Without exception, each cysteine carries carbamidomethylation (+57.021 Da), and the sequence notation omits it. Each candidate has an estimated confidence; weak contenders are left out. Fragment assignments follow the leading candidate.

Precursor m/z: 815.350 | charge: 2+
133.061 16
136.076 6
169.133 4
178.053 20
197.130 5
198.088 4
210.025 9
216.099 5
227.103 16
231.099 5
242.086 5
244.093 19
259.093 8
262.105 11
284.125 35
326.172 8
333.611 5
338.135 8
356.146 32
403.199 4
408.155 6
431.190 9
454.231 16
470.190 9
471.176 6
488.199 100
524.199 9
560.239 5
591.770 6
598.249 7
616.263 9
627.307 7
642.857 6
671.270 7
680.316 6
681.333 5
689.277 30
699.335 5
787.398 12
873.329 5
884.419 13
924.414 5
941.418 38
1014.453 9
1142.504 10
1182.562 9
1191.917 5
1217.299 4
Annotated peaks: {"y(1)": 133.06, "y(2)": 262.11, "y(4)": 488.20, "y(5)": 616.26, "y(8)": 941.42, "b(2)": 259.09, "b(3)": 356.15, "b(6)": 689.28, "b(9)": 1014.45, "b(10)": 1142.50, "y(2)-H2O": 244.09, "y(4)-H2O": 470.19, "y(4)-NH3": 471.18, "y(5)-H2O": 598.25, "b(3)-H2O": 338.14, "b(5)-H2O": 524.20, "b(6)-H2O": 671.27, "a(2)": 231.10, "internal PV-CO": 169.13, "internal PV": 197.13, "internal EP": 227.10, "internal PAD": 284.13, "internal PVE": 326.17, "internal PVEQ": 454.23}
Shortlist:
#1 EEPADFPVEQPEEN - 0.99
Modifications: none
Elemental formula: C70H100N16O29
Intensity explained: 71%
Cleavages seen: 7 of 13
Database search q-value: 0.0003
Source protein: DBIRD complex subunit ZNF326 (ZNF326, Q5BKZ1)
Position in protein: 569-582
Protein's organism: Homo sapiens
Order not fixed by the main ion series: A4-F6, P7-E9, P11-E12

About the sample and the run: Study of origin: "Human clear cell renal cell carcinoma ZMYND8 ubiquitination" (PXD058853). The biological source of the sample is Homo sapiens. 293T cells expressing HA- or Flag-tagged ZMYND8, ubiquitin and SPOP; anti-HA/anti-Flag agarose pull-down, SDS elution, trypsin digestion; EASY-nLC 1200 reversed-phase nanoLC, Orbitrap Exploris 480, HCD MS/MS, data-dependent acquisition. Experimental condition: strain: HEK293T; material: cell lysate immunoprecipitate; genotype: overexpression of tagged ZMYND8, ubiquitin and SPOP. The digesting enzyme was trypsin. Fragments with a clear isotope pattern were recalculated as singly charged ions.